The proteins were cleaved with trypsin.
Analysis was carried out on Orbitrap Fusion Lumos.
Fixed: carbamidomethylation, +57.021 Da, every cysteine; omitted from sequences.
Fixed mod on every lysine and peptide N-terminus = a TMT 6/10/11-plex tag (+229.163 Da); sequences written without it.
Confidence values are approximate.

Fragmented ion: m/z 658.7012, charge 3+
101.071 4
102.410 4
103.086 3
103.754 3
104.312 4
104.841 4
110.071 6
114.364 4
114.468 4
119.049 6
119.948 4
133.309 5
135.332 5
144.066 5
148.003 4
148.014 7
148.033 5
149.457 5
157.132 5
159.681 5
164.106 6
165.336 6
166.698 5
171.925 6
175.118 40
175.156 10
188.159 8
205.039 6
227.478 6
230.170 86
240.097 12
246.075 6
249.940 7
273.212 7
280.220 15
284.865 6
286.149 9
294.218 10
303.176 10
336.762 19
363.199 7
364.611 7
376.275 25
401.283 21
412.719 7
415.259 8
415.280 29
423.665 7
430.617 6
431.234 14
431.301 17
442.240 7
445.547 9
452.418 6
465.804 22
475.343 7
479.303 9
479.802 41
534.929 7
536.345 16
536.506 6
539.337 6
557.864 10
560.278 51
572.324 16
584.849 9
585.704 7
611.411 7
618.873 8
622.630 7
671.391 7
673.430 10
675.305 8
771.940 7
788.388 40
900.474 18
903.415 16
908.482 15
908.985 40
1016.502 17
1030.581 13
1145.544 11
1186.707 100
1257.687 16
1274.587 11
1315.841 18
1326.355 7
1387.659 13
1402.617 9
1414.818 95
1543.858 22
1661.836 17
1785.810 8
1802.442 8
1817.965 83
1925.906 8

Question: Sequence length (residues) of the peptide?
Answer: The peptide is 12 residues long.

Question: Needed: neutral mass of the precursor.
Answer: Taking the proton mass 1.00728 off the m/z and then multiplying by 3 gives 1973.082 Da.

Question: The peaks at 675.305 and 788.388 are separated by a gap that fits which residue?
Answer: gap=113.083; residue=leucine or isoleucine (L/I); residue mass=113.084

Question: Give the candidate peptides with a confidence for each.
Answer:
#1 KLEELDLDEQQR (high, 99%)

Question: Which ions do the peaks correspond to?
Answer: 101.071: imm Q; 175.118: y_1; 230.170: intact tag; 286.149: y_2-NH3; 294.218: b_1++; 303.176: y_2; 415.280: b_3++; 431.234: y_3; 479.802: b_4++; 536.345: b_5++; 560.278: y_4; 584.849: b_6-H2O++; 675.305: y_5; 788.388: y_6; 903.415: y_7; 1016.502: y_8; 1145.544: y_9; 1186.707: b_6; 1274.587: y_10; 1387.659: y_11; 1414.818: b_8; 1543.858: b_9

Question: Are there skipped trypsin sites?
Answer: After K1; 1 in total.

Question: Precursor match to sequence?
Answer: Since the calculated m/z is 658.7018, the error works out to -0.9 ppm.

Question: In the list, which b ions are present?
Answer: b1, b3, b4, b5, b6, b8 and b9.

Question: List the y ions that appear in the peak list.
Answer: y1, y2, y3, y4, y5, y6, y7, y8, y9, y10 and y11.